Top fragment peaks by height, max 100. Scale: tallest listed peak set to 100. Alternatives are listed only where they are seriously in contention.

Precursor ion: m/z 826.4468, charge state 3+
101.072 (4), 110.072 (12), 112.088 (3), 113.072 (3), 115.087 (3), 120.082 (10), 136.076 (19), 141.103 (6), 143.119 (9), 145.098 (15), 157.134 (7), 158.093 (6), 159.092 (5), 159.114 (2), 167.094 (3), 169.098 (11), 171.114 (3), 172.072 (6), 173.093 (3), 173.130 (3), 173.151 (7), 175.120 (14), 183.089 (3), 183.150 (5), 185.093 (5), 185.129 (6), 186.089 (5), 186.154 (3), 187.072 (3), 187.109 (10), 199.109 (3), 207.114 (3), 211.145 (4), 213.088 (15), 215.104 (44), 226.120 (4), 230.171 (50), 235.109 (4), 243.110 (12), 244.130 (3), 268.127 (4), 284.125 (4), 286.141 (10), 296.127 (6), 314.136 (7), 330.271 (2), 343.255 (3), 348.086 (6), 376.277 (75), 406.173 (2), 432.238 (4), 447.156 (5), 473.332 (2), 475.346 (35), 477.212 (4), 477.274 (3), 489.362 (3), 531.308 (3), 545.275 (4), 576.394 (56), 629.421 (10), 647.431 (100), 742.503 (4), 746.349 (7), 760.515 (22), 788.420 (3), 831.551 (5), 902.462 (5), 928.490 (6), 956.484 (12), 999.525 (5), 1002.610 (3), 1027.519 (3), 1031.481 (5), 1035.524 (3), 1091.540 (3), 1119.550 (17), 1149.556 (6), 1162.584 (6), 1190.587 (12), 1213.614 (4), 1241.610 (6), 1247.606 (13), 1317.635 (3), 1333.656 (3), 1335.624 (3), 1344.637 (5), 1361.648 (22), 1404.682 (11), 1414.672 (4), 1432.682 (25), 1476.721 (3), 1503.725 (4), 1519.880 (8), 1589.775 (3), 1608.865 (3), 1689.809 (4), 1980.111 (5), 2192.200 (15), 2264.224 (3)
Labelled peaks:
mz,ion
376.28,y1
475.35,y2
576.39,y3
647.43,y4
760.52,y5
831.55,y6
1002.61,y8
1980.11,y16
2192.20,y18
215.10,b2
286.14,b3
1031.48,b9
1241.61,b11
1404.68,b12
629.42,y4-H2O
742.50,y5-H2O
268.13,b3-H2O
187.11,a2
141.10,int. AP-CO
145.10,int. AT-CO
157.13,int. AI-CO
158.09,int. NA-CO
169.10,int. AP
172.07,int. GN
173.09,int. AT
183.15,int. PI-CO
185.09,int. PD-CO
185.13,int. AI
186.09,int. NA
187.07,int. DA
207.11,int. YA-CO
211.15,int. PI
213.09,int. PD
235.11,int. YA
243.11,int. AGN
284.13,int. DAP
296.13,int. PDT-H2O
314.14,int. PDT
406.17,int. YAGN
746.35,int. PDTFER
112.09,imm R-NH3
120.08,imm F
136.08,imm Y
230.17,tag ion
Plausible peptides:
  VDAPDTFERPIYAGNAIATVK[+229.1629] [0.99]
PTMs: a TMT 6/10/11-plex tag on K21
Formula: C109[13C]4H178N27[15N]O34
Calculated mass: 2476.3165 Da
Matched intensity: 67%
Bond coverage: 13 of 20
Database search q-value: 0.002
Taxon: Cupriavidus necator

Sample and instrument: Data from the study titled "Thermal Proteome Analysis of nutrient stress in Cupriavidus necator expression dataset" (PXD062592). Material from Cupriavidus necator H16 was analysed. Cells lysed in urea or heated over a 30–100 °C gradient then lysed; tryptic digestion, TMT-10plex labelling for thermal profiling; nano-LC C18, 300 min gradient; Q Exactive positive mode, top-12 DDA HCD; MaxQuant search. Experimental condition: strain: H16; material: cells. The proteins had been digested by trypsin. Acquired on Q Exactive. Fragment peaks have been charge-reduced to 1+ wherever their charge could be determined.